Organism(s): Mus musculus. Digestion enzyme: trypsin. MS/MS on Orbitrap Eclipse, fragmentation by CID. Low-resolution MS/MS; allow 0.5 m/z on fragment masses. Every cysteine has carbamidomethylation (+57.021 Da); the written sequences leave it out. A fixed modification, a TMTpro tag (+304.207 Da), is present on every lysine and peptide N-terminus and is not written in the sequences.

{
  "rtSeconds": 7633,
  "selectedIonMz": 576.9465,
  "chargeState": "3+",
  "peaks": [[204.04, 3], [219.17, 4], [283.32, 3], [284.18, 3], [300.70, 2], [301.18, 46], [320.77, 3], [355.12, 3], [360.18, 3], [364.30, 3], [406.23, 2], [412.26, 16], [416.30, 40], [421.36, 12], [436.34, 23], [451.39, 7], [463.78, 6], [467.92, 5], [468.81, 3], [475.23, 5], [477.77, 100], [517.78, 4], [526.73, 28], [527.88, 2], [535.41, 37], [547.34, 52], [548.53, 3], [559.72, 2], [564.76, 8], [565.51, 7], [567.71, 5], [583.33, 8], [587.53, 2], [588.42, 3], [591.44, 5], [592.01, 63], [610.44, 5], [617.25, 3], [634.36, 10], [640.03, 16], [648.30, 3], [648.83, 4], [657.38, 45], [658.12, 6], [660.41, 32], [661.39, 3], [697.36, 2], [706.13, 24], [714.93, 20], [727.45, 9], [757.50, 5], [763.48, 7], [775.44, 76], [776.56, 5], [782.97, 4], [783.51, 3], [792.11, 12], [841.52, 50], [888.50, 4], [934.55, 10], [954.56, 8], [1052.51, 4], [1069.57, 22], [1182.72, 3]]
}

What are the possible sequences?
MFGSNLDLMDPGQ
How sure: secure
Alternatives: none

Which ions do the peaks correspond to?
301.18: y3+, 416.30: y4+, 547.34: y5+, 660.41: y6+, 775.44: y7+, 888.50: y8+, 436.34: b1+, 583.33: b2+, 727.45: b4+, 841.52: b5+, 421.36: b5++, 954.56: b6+, 477.77: b6++, 1069.57: b7+, 535.41: b7++, 1182.72: b8+, 592.01: b8++, 657.38: b9++, 714.93: b10++, 763.48: b11++, 792.11: b12++, 706.13: b10-H2O++, 782.97: b12-H2O++, 548.53: y5+ 13C, 661.39: y6+ 13C, 776.56: y7+ 13C

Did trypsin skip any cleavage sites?
The peptide contains none.

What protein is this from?
cAMP-dependent protein kinase type II-alpha regulatory subunit (Prkar2a, P12367), residues 389 to 401.